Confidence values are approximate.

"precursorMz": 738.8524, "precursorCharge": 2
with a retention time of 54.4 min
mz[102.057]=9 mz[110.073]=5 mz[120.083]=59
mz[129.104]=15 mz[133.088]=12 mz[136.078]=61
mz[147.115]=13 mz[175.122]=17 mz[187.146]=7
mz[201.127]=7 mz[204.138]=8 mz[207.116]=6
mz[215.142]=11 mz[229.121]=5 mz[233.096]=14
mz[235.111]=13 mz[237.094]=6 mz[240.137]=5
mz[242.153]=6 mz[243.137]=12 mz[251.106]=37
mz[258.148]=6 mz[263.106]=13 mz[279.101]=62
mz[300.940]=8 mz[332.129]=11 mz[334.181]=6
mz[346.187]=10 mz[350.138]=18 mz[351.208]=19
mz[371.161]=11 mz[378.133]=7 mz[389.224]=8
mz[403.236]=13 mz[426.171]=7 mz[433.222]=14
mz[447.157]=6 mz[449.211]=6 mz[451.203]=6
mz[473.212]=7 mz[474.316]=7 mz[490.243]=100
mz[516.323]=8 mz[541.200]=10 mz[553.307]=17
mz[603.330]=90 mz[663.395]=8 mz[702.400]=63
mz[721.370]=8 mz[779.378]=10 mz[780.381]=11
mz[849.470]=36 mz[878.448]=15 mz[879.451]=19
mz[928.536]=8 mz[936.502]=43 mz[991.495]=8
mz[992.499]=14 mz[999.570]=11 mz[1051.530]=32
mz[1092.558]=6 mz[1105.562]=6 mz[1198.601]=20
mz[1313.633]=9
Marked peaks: F immonium 120.083 | Y immonium 136.078 | y1+ 175.122 | SF-CO internal 207.116 | SF internal 235.111 | IGS-H2O internal 240.137 | a2+ 251.106 | IGS internal 258.148 | DF internal 263.106 | b2+ 279.101 | FDS-H2O internal 332.129 | SFV internal 334.181 | y3+ 346.187 | FDS internal 350.138 | DFD internal 378.133 | b3+ 426.171 | y4+ 433.222 | DSFV internal 449.211 | y5-NH3+ 473.212 | y5+ 490.243 | b4+ 541.200 | y6+ 603.330 | y7+ 702.400 | y8+ 849.470 | y9+ 936.502 | y10+ 1051.530 | y11+ 1198.601 | y12+ 1313.633
Best match: YDFDSFVIGSGNR
Match confidence: confident, 99%
Monoisotopic mass: 1475.6681 Da | Error: +15.0 ppm | Source protein: Chromosomal replication initiator protein DnaA (dnaA, A0A1D2KLJ2) | Organism: Brochothrix thermosphacta | Observed mass: 1475.690 Da | Order not fixed by the main ion series: G11-N12
Probably mixed in: LGEHNIDVLEGNEQFINAAK [z=3] - y1+ 147.115 | y4+ 403.236 | y5+ 516.323 | y6+ 663.395 | b7+ 779.378 | b8+ 878.448

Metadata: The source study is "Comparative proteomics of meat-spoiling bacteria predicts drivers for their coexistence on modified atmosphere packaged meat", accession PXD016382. Conditions of this sample: material: bacterial cells; medium: meat simulation medium; time: exponential growth phase. Protease for the digest: trypsin. Instrument = Q Exactive HF-X; fragmentation = HCD.